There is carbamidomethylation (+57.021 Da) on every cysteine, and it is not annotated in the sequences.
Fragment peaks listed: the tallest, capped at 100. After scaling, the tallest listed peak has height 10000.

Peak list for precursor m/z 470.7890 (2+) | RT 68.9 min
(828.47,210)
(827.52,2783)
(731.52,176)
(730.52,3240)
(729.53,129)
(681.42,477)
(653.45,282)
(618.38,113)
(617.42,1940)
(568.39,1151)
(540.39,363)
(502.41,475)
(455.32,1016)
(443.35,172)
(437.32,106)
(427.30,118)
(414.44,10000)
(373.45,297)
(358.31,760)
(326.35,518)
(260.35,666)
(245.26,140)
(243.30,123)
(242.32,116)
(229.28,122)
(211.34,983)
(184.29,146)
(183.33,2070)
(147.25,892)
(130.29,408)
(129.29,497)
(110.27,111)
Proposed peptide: LPLDEILK
Match confidence: secure
Modified residues: none
Elemental formula: C44H77N9O13
Theoretical neutral mass: 939.5641 Da
Error: -0.7 ppm
Matched intensity: 87%
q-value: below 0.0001
Order not fixed by the main ion series: none
Peak assignments:
y1-H2O 129.29
y1 147.25
a2 183.33
b2 211.34
y2 260.35
y3 373.45
y7²⁺ 414.44
y4 502.41
a5 540.39
b5 568.39
y5 617.42
y5 13C 618.38
a6 653.45
b6 681.42
y6 730.52
y6 13C 731.52
y7 827.52
y7 13C 828.47

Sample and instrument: The biological material was derived from Salmonella phage SPN3US. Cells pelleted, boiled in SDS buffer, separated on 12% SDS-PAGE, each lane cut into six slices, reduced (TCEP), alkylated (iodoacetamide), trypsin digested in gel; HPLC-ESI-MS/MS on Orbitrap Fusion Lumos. Experimental condition: material: cells; medium: M9CA medium with glucose. Cleavage enzyme: trypsin. MS used: Orbitrap Fusion Lumos. The fragment scans are low resolution (about ±0.5 m/z).